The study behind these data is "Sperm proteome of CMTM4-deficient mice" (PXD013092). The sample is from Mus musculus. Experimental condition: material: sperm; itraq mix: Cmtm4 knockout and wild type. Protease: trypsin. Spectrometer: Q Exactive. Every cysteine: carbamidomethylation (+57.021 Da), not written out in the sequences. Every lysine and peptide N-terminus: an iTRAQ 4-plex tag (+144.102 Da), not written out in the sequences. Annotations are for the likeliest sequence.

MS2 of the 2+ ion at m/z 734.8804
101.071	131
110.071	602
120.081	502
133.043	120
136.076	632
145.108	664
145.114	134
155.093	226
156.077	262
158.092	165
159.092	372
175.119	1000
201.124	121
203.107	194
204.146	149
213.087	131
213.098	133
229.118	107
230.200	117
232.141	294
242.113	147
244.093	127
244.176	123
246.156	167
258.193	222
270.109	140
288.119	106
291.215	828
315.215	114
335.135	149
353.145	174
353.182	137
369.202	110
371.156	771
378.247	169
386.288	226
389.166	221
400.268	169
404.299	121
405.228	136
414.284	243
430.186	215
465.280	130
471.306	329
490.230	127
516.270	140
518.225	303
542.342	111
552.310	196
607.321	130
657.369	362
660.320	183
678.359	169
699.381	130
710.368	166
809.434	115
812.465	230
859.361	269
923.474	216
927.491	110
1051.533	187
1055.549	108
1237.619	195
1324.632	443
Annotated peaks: y1+ (175.119) | y5+ (710.368) | y6+ (809.434) | y6++ (405.228) | y7+ (923.474) | y8+ (1051.533) | y9+ (1237.619) | b1+ (232.141) | b4+ (660.320) | y1-NH3+ (158.092) | a1+ (204.146) | Imm-Q (101.071) | Imm-C(cam) (133.043) | Imm-Y (136.076) | Imm-W (159.092) | tag ion (145.108)
Proposed peptide: SWQNVYCVLR
Certainty: firm, 99%
Error: +3.3 ppm; Share of listed intensity explained: 31%; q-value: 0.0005; From protein: Spectrin beta chain (Sptbn2, Q68FG2); Residues: 2242-2251; Taxon: Mus musculus; Order not shown by the fragments: Y6-L9